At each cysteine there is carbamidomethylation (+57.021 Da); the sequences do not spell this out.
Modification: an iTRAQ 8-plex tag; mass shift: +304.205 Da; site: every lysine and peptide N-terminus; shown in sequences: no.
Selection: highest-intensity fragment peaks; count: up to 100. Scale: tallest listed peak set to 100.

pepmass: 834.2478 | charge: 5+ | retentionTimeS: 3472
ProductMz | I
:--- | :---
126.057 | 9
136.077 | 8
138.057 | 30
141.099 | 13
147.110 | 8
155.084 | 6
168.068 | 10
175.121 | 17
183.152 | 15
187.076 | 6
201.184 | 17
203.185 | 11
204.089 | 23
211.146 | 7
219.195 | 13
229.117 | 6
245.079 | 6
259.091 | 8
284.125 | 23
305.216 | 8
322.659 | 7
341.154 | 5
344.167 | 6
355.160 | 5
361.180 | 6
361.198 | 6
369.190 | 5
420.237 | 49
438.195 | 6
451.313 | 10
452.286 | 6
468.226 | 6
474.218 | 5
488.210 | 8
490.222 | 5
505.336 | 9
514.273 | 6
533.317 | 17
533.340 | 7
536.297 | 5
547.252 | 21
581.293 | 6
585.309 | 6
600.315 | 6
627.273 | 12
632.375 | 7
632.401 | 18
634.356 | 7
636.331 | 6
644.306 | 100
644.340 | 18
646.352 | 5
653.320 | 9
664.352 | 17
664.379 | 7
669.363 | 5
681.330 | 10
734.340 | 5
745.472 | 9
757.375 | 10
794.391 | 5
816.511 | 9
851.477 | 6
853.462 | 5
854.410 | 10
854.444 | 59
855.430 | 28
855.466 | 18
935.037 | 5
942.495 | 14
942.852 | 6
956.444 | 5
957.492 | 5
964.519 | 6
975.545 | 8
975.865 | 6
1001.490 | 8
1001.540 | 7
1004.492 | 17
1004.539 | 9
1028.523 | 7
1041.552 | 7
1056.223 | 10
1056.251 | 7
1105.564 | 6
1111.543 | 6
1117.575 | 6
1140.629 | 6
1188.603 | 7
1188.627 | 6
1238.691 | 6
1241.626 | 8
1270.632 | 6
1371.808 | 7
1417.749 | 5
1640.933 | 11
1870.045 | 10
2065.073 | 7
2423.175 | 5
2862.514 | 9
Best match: DIVLALATNRPGDLDSAVADRIDEVLEFPLPGEGER
Confidence: 99%
Other candidates: nothing close
Chemical formula: C175[13C]7H296N49[15N]O61
Precursor error: +5.4 ppm
Matched intensity: 40%
Bond coverage: 18 of 35
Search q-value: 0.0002
Measured neutral mass: 4166.203 Da
Residues the ladder does not order: L6-R10, P11-D13, L14-D15, S16-E24, L26-E27, G34-E35
Matched peaks: {"175.121": "y1 +R", "361.180": "y3 +GE", "490.222": "y4 +E", "547.252": "y5 +G", "644.306": "y6 +P", "322.659": "y6++", "757.375": "y7 +L", "854.444": "y8 +P", "1001.490": "y9 +F", "420.237": "b1 +D", "533.317": "b2 +I", "632.401": "b3 +V", "745.472": "b4 +L", "816.511": "b5 +A", "1371.808": "b10", "1640.933": "b13 +PGD", "935.037": "b15++ +LD", "942.495": "b24+++", "975.545": "b25+++ +V", "1056.223": "b27+++ +LE", "627.273": "y6-NH3", "505.336": "a2", "284.125": "int. PGE"}

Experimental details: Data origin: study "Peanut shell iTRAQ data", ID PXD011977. Organism(s): Arachis hypogaea. The sample: run type: fraction series; material: shell; extract: high-pH reversed-phase peptide fraction; itraq channels: mixed treatment conditions. Enzymatic digestion was performed using trypsin. Instrument used: TripleTOF 5600.